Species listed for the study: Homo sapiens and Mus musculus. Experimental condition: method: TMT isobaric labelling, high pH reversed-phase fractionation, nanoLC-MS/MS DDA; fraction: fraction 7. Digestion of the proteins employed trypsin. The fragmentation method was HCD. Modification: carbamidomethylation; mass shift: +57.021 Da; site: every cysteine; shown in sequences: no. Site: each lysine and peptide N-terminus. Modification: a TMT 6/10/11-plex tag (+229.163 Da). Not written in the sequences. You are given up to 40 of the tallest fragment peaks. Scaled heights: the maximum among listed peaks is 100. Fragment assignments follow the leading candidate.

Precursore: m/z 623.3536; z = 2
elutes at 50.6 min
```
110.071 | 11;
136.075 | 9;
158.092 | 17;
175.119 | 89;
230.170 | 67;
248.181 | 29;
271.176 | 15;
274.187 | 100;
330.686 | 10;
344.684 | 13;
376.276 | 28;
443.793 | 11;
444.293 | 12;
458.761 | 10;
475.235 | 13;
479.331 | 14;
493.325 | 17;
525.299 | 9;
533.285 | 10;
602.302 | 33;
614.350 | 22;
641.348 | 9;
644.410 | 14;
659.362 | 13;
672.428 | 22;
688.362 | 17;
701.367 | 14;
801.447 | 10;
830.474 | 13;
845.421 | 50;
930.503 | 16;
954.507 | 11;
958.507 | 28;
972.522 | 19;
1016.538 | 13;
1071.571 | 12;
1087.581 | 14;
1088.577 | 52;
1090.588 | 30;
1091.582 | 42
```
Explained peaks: 158.092: y1-17, 175.119: y1, 230.170: intact tag, 271.176: y2-17, 602.302: b4, 614.350: prec-18^2, 644.410: y6, 701.367: b5, 830.474: y8, 845.421: b7, 958.507: b8
Likeliest peptide: GEGEVSGLLR - confident
Elemental formula: C50[13C]4H93N14[15N]O18 | Theoretical neutral mass: 1244.6928 Da | Mass error: -0.1 ppm | Bonds covered: 6 of 9 | Protein: Transcription intermediary factor 1-beta (Trim28, Q62318) | Residues: 474-483 | Precursor neutral mass: 1244.693 Da | Specificity: one end was not made by the enzyme